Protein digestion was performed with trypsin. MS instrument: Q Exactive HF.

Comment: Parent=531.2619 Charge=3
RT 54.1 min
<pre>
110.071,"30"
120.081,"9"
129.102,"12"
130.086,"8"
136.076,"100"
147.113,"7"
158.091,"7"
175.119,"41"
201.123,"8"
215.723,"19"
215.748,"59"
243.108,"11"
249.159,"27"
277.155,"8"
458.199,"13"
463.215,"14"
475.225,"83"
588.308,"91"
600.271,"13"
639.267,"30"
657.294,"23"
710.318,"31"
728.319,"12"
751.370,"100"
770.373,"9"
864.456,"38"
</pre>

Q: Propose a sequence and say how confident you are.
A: EDLQNGAIYINGER
Match confidence: almost certain

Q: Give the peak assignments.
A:
* 175.119 = y1
* 475.225 = y4
* 588.308 = y5
* 751.370 = y6
* 864.456 = y7
* 728.319 = b7
* 158.091 = y1-17
* 458.199 = y4-17
* 639.267 = b6-18
* 243.108 = internal QN
* 249.159 = internal IY-28
* 277.155 = internal IY
* 136.076 = imm(Y)

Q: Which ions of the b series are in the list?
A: b7.

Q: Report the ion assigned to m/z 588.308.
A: The peak at m/z 588.308 belongs to y5, i.e. the last 5 residues (INGER), charge 1+.

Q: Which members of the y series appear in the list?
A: y1, y4, y5, y6 and y7.